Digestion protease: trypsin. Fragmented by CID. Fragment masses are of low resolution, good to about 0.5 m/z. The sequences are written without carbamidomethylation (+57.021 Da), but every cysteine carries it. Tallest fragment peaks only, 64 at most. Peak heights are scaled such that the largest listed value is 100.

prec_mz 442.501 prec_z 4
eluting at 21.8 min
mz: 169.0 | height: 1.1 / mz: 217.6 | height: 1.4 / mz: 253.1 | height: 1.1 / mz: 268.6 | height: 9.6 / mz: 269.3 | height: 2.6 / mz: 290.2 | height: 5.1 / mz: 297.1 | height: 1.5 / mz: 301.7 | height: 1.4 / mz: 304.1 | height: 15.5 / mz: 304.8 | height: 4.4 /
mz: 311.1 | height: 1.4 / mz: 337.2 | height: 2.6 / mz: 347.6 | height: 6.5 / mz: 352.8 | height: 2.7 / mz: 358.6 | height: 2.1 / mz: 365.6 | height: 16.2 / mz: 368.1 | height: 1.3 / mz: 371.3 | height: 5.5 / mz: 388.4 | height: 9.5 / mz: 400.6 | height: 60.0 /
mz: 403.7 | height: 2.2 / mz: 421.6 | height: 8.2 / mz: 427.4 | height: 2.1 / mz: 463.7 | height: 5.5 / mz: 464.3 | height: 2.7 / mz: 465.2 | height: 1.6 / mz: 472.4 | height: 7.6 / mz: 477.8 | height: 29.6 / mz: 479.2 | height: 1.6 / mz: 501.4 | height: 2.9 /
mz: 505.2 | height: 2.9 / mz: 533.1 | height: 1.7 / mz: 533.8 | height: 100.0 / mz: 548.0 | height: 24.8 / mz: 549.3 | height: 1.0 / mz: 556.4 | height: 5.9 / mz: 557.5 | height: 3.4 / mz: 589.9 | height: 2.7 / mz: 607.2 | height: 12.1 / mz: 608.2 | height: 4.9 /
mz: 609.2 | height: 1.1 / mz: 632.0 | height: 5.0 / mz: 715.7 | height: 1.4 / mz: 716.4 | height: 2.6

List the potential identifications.
PAPAPAPAPAPAKPKEEK 0.99

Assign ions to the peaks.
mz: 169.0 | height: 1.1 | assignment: none / mz: 217.6 | height: 1.4 | assignment: none / mz: 253.1 | height: 1.1 | assignment: none / mz: 268.6 | height: 9.6 | assignment: none / mz: 269.3 | height: 2.6 | assignment: none / mz: 290.2 | height: 5.1 | assignment: none / mz: 297.1 | height: 1.5 | assignment: none / mz: 301.7 | height: 1.4 | assignment: none / mz: 304.1 | height: 15.5 | assignment: none / mz: 304.8 | height: 4.4 | assignment: none /
mz: 311.1 | height: 1.4 | assignment: none / mz: 337.2 | height: 2.6 | assignment: b4 / mz: 347.6 | height: 6.5 | assignment: none / mz: 352.8 | height: 2.7 | assignment: none / mz: 358.6 | height: 2.1 | assignment: none / mz: 365.6 | height: 16.2 | assignment: y10 3+ / mz: 368.1 | height: 1.3 | assignment: none / mz: 371.3 | height: 5.5 | assignment: none / mz: 388.4 | height: 9.5 | assignment: none / mz: 400.6 | height: 60.0 | assignment: none /
mz: 403.7 | height: 2.2 | assignment: none / mz: 421.6 | height: 8.2 | assignment: b10 2+ or y12 3+ / mz: 427.4 | height: 2.1 | assignment: none / mz: 463.7 | height: 5.5 | assignment: none / mz: 464.3 | height: 2.7 | assignment: none / mz: 465.2 | height: 1.6 | assignment: none / mz: 472.4 | height: 7.6 | assignment: none / mz: 477.8 | height: 29.6 | assignment: y14 3+ / mz: 479.2 | height: 1.6 | assignment: none / mz: 501.4 | height: 2.9 | assignment: none /
mz: 505.2 | height: 2.9 | assignment: none / mz: 533.1 | height: 1.7 | assignment: none / mz: 533.8 | height: 100.0 | assignment: y16 3+ / mz: 548.0 | height: 24.8 | assignment: y10 2+ / mz: 549.3 | height: 1.0 | assignment: none / mz: 556.4 | height: 5.9 | assignment: none / mz: 557.5 | height: 3.4 | assignment: none / mz: 589.9 | height: 2.7 | assignment: none / mz: 607.2 | height: 12.1 | assignment: none / mz: 608.2 | height: 4.9 | assignment: none /
mz: 609.2 | height: 1.1 | assignment: none / mz: 632.0 | height: 5.0 | assignment: y12 2+ / mz: 715.7 | height: 1.4 | assignment: none / mz: 716.4 | height: 2.6 | assignment: none

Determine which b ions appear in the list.
b4.

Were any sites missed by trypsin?
Missed cleavage count: 1; located after K15.